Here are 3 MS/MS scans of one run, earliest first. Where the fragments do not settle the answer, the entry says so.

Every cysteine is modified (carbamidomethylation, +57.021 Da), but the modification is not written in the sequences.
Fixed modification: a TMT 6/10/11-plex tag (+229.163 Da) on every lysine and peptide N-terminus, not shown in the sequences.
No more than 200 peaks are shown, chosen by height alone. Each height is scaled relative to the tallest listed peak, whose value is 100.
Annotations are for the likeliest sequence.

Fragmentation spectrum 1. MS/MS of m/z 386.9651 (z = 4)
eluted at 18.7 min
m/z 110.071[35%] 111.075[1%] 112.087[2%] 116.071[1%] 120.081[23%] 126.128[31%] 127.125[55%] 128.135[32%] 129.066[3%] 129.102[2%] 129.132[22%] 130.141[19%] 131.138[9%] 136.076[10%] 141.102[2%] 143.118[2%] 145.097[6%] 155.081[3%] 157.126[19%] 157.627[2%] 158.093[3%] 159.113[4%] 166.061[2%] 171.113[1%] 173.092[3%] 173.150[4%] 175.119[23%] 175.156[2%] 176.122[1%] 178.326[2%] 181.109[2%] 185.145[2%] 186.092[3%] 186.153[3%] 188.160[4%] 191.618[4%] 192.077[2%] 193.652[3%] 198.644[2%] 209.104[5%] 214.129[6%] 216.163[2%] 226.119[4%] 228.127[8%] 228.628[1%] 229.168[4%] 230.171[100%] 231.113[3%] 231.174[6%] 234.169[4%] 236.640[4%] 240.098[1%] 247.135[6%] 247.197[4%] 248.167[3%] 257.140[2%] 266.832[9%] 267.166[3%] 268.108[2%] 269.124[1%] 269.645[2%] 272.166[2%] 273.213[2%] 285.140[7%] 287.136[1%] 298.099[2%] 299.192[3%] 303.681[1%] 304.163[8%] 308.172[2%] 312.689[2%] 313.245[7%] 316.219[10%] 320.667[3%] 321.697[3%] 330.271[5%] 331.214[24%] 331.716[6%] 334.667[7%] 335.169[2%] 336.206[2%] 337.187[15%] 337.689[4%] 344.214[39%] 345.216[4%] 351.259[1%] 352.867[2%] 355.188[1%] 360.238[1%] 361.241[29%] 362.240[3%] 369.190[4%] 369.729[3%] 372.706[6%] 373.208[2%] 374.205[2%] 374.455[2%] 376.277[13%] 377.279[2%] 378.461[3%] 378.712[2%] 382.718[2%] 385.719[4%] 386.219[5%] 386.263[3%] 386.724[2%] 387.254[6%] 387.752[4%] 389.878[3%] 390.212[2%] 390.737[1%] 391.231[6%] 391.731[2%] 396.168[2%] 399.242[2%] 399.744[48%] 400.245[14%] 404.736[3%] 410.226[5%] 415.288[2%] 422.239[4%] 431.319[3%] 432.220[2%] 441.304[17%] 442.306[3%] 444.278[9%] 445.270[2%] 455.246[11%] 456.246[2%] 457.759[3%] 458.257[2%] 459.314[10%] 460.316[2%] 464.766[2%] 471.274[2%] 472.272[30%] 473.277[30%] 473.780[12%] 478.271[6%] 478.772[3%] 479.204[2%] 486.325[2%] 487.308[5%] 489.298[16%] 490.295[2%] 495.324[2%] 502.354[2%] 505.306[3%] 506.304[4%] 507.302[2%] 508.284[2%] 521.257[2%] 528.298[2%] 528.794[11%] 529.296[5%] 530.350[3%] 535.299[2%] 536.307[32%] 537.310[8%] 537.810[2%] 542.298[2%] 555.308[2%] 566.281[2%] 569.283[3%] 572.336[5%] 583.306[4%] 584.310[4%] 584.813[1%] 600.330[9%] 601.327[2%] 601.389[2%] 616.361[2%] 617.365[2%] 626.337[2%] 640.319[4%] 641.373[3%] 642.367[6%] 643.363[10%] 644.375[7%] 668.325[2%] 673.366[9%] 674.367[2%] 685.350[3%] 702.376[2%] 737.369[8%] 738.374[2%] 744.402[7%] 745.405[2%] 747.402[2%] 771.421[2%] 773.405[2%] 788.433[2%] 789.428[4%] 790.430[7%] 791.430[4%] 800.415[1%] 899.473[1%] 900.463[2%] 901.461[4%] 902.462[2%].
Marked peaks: none
Top hit: no reliable match

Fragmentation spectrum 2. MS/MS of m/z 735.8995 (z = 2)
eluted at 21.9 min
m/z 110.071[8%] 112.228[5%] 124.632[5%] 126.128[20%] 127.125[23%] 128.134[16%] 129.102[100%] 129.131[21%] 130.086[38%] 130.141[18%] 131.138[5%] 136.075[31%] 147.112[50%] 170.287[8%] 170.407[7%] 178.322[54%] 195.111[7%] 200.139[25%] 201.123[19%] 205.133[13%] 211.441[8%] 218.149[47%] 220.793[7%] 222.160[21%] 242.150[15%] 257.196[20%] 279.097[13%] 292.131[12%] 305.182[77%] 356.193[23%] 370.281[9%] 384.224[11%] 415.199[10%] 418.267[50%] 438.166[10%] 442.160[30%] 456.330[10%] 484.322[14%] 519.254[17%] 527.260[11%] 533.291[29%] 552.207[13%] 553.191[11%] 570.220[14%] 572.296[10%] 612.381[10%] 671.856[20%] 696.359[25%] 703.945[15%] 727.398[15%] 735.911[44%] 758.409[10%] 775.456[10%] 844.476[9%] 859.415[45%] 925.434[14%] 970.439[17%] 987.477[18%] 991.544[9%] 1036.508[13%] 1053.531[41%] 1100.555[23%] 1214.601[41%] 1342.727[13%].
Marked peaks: none
Top hit: no reliable match

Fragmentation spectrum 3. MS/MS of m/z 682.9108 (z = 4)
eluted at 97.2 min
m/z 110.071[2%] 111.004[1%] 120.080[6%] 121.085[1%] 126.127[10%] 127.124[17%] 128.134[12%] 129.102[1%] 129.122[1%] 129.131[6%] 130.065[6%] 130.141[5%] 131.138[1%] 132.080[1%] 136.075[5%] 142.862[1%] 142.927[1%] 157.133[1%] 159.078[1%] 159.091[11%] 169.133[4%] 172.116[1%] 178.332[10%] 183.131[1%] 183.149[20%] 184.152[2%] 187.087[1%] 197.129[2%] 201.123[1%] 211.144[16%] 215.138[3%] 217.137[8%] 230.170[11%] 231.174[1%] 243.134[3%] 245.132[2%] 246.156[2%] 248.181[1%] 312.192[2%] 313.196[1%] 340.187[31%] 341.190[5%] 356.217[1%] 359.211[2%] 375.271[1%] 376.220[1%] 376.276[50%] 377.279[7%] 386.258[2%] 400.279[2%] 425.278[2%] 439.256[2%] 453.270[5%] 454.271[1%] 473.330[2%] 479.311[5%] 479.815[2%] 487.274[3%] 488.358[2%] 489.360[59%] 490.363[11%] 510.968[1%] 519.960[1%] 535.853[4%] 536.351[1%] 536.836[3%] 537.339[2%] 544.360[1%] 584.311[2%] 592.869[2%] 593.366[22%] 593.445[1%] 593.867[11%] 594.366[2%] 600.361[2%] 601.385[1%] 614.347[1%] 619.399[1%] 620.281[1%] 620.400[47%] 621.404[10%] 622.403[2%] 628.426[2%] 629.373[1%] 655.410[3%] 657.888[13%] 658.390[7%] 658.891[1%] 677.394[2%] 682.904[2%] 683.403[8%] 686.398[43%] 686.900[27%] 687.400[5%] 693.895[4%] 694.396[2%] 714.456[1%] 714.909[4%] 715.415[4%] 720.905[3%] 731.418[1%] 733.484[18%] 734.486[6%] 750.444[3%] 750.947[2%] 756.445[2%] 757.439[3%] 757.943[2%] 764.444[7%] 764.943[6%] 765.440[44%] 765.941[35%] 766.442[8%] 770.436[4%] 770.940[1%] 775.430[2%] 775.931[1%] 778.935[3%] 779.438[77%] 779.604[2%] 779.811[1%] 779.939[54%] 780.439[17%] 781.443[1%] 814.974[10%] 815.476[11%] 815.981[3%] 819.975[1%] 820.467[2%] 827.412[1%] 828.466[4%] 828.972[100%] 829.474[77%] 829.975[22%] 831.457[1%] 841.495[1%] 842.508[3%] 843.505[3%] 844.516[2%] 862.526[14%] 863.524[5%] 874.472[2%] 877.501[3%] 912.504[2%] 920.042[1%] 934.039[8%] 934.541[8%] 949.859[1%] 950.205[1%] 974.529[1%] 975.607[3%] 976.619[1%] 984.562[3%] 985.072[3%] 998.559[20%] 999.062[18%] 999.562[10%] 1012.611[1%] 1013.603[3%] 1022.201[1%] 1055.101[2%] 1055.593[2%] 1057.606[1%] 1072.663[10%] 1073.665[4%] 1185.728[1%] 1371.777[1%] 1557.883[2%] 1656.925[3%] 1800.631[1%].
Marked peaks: none
Top hit: none found
Several fragments fit a peptide of similar m/z: EQIKLDEGWVPLEIMIK, 4+, precursor 682.90. Ions: y1 376.276, b2 487.274, y2 489.360, y3 620.400, y4 733.484, y5 862.526, y6 975.607, y7 1072.663, b6 1185.728

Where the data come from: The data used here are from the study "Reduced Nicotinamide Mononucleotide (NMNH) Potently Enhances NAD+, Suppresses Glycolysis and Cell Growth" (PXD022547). The sample originates from Homo sapiens. Sample details: material: cultured cells. Enzyme used for proteolysis: trypsin. The spectra come from Orbitrap Fusion Lumos, and fragmentation was by HCD.